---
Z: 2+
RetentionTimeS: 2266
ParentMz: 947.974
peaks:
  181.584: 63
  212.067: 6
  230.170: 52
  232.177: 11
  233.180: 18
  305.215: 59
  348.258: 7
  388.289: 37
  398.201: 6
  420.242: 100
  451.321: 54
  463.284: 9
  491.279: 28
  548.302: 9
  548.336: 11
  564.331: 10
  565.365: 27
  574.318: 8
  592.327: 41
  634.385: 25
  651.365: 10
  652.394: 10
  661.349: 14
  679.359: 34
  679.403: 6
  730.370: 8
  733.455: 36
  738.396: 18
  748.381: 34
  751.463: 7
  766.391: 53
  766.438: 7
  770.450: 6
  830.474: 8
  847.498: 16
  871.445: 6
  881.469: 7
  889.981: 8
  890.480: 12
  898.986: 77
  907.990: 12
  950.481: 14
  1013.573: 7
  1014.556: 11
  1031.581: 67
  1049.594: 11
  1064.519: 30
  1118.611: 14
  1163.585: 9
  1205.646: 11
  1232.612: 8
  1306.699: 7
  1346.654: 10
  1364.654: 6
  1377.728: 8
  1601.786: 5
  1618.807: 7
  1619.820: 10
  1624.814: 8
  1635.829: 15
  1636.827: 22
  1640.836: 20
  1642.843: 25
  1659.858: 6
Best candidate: (tmtpro)-DATSSPSNVS(ph)NK(tmtpro) - secure, 99%
Mods: a TMTpro tag on the N-terminus, phosphorylation on S10 and a TMTpro tag on K12; Calculated mass: 1893.9330 Da; Intensity explained: 65%; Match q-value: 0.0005; Source protein: Uncharacterized protein (PF3D7_1021700, Q8IJI6); Neutral mass: 1893.933 Da; Residues the ladder does not order: P6-S7
Peak assignments: intact tag = 305.215; int PSNV = 398.201; b1 = 420.242; y1 = 451.321; a2 = 463.284; b2 = 491.279; y2-NH3 = 548.336; a3 = 564.331; y2 = 565.365; b3-H2O = 574.318; b3 = 592.327; y3-H3PO4 = 634.385; a4 = 651.365; b4-H2O = 661.349; b4 = 679.359; y4-H3PO4 = 733.455; a5 = 738.396; b5-H2O = 748.381; b5 = 766.391; y5-H3PO4 = 847.498; p-H3PO4++ = 898.986; b7 = 950.481; y7-H3PO4 = 1031.581; b8 = 1064.519; y8-H3PO4 = 1118.611; b9 = 1163.585; y9-H3PO4 = 1205.646; b10-H3PO4 = 1232.612; y10-H3PO4 = 1306.699; b11-H3PO4 = 1346.654; y11-H3PO4 = 1377.728

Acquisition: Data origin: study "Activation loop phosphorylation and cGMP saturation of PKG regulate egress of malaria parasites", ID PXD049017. Source organism: Plasmodium falciparum 3D7. Sample conditions: strain: 3D7; material: schizonts; treatment: compound 2 for 2 h then washout for 15 min; extract: phosphopeptides (SMOAC TiO2 and Fe-NTA), high pH reversed-phase fraction; tmt mix: PKG-GFP control, pkg T695A and pkg T695E lines (rapamycin treated), 3 biological x 2 technical replicates; fraction: 4. The protease used was trypsin. Peptides were fragmented with HCD and the spectra were recorded on Orbitrap Eclipse.